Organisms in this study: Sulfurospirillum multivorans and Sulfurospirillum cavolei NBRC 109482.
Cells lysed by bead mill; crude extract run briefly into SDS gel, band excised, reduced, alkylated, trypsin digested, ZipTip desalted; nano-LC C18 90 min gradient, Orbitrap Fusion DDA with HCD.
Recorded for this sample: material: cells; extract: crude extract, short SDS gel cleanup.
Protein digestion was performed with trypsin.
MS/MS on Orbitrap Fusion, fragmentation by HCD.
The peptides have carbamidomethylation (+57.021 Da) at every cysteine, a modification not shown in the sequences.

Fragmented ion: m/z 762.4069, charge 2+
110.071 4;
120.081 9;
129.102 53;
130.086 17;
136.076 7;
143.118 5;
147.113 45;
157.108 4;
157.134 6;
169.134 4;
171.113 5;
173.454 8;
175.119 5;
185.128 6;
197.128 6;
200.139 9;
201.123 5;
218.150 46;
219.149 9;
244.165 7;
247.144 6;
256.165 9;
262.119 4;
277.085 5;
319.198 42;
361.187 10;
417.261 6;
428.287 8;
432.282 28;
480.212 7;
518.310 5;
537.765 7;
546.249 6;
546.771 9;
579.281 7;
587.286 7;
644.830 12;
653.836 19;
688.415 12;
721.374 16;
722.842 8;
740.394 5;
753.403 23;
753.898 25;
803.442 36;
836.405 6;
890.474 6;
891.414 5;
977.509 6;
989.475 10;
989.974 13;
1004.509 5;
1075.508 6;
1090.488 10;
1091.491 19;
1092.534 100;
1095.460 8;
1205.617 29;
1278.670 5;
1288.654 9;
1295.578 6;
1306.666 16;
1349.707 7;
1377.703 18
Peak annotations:
1092.534	b10
129.102	y1-H2O
218.150	y2
147.113	y1
319.198	y3
803.442	b7
1205.617	b11
432.282	y4
753.898	p-NH3 2+
753.403	p-H2O 2+
653.836	b12 2+
1377.703	b13
130.086	y1-NH3
1306.666	b12
721.374	y7
688.415	b6
644.830	b12-H2O 2+
361.187	y7 2+
989.475	y10-NH3
120.081	imm. F
546.771	b10 2+
1288.654	b12-H2O
200.139	y2-H2O
537.765	b10-H2O 2+
1349.707	y13-H2O
417.261	b3
1075.508	b10-NH3
977.509	b9
836.405	y8
890.474	b8
518.310	b4
201.123	y2-NH3
1278.670	a12
171.113	internal GL
143.118	internal GL-CO
Candidate peptides: {"RFLTGLDSSDITAK": 0.99}
Modified residues: none
Formula: C66H110N18O23
Error: +0.1 ppm
Explained intensity: 76%
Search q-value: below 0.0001
Species: Sulfurospirillum multivorans
Order not fixed by the main ion series: R1-L3, G5-L6